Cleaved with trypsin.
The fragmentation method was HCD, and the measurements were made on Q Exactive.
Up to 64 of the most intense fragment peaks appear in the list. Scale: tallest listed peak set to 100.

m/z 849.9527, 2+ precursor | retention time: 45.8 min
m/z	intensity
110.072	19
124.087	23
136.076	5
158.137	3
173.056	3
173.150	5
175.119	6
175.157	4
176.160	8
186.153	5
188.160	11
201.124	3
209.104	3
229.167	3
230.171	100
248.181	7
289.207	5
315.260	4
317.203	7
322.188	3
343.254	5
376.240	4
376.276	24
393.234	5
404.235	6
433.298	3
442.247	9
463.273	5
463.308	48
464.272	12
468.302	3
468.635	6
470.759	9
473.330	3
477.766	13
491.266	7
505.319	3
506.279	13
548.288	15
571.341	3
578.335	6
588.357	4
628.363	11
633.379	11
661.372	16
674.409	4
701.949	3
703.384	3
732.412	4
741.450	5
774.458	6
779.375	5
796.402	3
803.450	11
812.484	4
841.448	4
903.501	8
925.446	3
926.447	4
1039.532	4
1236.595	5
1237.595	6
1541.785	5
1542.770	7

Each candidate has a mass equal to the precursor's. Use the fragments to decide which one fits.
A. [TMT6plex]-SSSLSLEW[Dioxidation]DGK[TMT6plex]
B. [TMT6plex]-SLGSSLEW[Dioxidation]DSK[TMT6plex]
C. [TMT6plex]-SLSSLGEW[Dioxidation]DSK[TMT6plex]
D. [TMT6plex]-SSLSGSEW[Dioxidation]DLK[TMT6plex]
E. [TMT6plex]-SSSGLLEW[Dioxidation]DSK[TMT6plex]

E, that is, [TMT6plex]-SSSGLLEW[Dioxidation]DSK[TMT6plex]. The b and y ion matches total 6 for A, 10 for B, 10 for C, 5 for D and 13 for E.

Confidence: highly likely
Peak annotations: 376.276 is y1 | 463.308 is y2 | 578.335 is y3 | 796.402 is y4 | 925.446 is y5 | 317.203 is b1 | 404.235 is b2 | 491.266 is b3 | 548.288 is b4 | 661.372 is b5 | 774.458 is b6 | 903.501 is b7 | 1236.595 is b9 | 779.375 is y4-NH3 | 289.207 is a1 | 376.240 is a2 | 463.273 is a3 | 633.379 is a5 | 230.171 is cleaved tag | 1237.595 is b9 iso1